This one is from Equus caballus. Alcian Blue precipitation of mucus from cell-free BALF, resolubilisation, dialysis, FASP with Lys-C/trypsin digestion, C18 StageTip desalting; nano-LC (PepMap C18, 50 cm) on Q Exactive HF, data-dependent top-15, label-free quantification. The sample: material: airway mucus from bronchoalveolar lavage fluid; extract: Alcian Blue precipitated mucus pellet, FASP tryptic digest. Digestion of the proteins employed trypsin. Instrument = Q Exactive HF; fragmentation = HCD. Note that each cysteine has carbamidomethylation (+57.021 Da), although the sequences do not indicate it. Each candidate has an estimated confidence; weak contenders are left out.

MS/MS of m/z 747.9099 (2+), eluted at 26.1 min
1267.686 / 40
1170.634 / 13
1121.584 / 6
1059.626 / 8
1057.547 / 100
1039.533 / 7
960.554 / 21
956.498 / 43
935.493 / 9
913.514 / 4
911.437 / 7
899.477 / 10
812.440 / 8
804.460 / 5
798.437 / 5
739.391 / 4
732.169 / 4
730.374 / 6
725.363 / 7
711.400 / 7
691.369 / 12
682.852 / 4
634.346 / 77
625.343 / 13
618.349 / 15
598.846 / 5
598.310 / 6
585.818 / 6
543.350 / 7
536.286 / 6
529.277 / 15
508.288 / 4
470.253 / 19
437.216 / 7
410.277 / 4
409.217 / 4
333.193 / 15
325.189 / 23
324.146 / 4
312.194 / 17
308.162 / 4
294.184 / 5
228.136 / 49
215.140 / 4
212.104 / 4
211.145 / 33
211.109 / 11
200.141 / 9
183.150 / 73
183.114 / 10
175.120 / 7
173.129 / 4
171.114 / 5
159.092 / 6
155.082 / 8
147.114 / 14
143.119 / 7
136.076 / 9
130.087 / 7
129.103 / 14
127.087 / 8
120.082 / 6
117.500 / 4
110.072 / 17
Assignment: INPITGSTLQHWK
Estimated confidence: 0.99
Mods: none; Formula: C68H107N19O19; Monoisotopic mass: 1493.7991 Da; Share of listed intensity explained: 77%; Cleavages seen: 12 of 12; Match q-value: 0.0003; Residues the ladder does not order: none
Assigned peaks: 110.072: immonium H, 129.103: y1-H2O, 130.087: y1-NH3, 147.114: y1, 159.092: immonium W, 183.150: internal PI-CO, 200.141: a2, 211.109: b2-NH3, 211.145: internal PI, 212.104: internal NP, 215.140: internal IT, 228.136: b2, 294.184: internal PIT-H2O, 308.162: b3-NH3, 312.194: internal PIT, 324.146: internal HW, 325.189: b3, 333.193: y2, 470.253: y3, 529.277: y9++, 585.818: y10++, 598.310: y4, 625.343: y11-H2O++, 634.346: y11++, 682.852: y12-NH3++, 691.369: y12++, 711.400: y5, 739.391: parent-NH3++, 812.440: y6, 899.477: y7, 956.498: y8, 1039.533: y9-H2O, 1057.547: y9, 1170.634: y10, 1267.686: y11